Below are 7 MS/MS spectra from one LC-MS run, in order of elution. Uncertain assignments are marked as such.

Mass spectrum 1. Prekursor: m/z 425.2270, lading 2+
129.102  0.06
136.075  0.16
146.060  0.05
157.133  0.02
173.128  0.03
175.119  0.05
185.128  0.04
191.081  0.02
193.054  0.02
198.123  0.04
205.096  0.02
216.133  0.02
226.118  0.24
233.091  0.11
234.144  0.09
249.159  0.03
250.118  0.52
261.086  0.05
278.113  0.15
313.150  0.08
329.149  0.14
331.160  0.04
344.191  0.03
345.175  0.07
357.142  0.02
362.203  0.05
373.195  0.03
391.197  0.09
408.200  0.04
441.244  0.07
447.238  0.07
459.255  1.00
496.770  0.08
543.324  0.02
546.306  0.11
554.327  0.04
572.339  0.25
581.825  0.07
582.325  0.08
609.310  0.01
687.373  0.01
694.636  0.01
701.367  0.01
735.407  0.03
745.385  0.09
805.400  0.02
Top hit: NYIPQSK (confidence 95%)
Precursor error: +0.3 ppm
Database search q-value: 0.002
Taxon: Spironucleus salmonicida
Marked peaks: {"129.102": "y1-H2O", "136.075": "Y immonium", "198.123": "internal PQ-CO", "216.133": "y2-H2O", "226.118": "internal PQ", "234.144": "y2", "250.118": "a2", "261.086": "b2-NH3", "278.113": "b2", "313.150": "internal PQS", "344.191": "y3-H2O", "345.175": "y3-NH3", "362.203": "y3", "391.197": "b3", "441.244": "y4-H2O", "459.255": "y4", "554.327": "y5-H2O", "572.339": "y5", "735.407": "y6"}

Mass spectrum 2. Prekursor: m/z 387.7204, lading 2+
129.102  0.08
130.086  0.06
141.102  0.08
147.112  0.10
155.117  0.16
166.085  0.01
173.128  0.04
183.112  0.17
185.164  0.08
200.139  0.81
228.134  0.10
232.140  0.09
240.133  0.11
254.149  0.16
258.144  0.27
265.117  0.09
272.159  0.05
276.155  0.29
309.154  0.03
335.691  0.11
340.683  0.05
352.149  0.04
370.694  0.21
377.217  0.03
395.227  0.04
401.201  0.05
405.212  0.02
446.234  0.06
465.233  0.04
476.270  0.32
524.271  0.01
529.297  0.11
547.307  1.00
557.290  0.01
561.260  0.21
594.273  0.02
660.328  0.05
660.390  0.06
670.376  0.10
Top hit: NIASIEK (confidence 90%)
Precursor error: -2.7 ppm
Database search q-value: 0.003
Taxon: Spironucleus salmonicida
Marked peaks: {"129.102": "y1-H2O", "130.086": "y1-NH3", "147.112": "y1", "200.139": "a2", "228.134": "b2", "254.149": "internal IAS-H2O", "258.144": "y2-H2O", "272.159": "internal IAS", "276.155": "y2", "401.201": "internal ASIE", "476.270": "y4", "529.297": "y5-H2O", "547.307": "y5", "660.390": "y6"}

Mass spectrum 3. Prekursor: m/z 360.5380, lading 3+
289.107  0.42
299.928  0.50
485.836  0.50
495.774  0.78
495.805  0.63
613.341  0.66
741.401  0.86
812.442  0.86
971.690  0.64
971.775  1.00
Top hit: LGPAQKYFR (confidence 90%)
Precursor error: -0.2 ppm
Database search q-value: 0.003
Taxon: Spironucleus salmonicida
Marked peaks: {"613.341": "y4", "741.401": "y5", "812.442": "y6"}

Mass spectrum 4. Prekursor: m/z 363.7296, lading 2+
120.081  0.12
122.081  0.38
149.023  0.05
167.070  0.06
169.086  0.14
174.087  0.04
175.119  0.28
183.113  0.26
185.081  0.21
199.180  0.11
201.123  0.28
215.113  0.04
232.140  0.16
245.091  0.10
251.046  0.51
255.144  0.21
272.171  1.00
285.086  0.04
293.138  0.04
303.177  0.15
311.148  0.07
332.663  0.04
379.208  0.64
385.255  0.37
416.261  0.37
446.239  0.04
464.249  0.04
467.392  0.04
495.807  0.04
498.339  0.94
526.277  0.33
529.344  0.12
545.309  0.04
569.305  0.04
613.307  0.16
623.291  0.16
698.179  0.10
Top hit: not identified

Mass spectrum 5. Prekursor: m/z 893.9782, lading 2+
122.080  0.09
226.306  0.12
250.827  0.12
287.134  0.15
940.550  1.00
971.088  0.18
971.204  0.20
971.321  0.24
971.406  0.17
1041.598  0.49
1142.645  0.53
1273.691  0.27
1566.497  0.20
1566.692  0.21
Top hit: SAQLNMTTPIVLNTQR (confidence 90%)
Precursor error: +0.6 ppm
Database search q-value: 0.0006
Taxon: Spironucleus salmonicida
Marked peaks: {"287.134": "b3", "940.550": "y8", "1041.598": "y9", "1142.645": "y10", "1273.691": "y11"}

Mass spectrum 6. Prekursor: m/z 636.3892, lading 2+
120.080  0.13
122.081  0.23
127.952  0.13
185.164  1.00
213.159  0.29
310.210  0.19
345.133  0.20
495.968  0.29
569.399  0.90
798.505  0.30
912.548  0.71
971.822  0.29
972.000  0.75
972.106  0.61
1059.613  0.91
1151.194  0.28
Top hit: VIFNQTPVILK (confidence 90%)
Precursor error: -0.8 ppm
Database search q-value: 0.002
Taxon: Spironucleus salmonicida
Marked peaks: {"120.080": "F immonium", "185.164": "a2", "213.159": "b2", "310.210": "internal PVI", "569.399": "y5", "798.505": "y7", "912.548": "y8", "1059.613": "y9"}

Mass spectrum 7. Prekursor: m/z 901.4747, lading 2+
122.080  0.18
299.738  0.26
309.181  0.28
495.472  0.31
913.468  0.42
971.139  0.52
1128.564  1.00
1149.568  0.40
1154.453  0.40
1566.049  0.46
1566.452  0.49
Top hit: IQFTALTNPDVLGEQR (confidence 60%); other (confidence 40%)
Marked peaks: {"913.468": "y8", "1128.564": "y10"}

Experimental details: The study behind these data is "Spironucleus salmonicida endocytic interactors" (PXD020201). The sample was prepared from Spironucleus salmonicida. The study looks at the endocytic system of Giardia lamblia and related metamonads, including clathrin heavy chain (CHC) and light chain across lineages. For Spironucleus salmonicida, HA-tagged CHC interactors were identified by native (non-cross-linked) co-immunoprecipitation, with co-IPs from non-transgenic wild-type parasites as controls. Sample conditions: extract: native anti-HA co-immunoprecipitation eluate. Peptides were produced with trypsin as the protease. The instrument in this experiment was Orbitrap Fusion Lumos.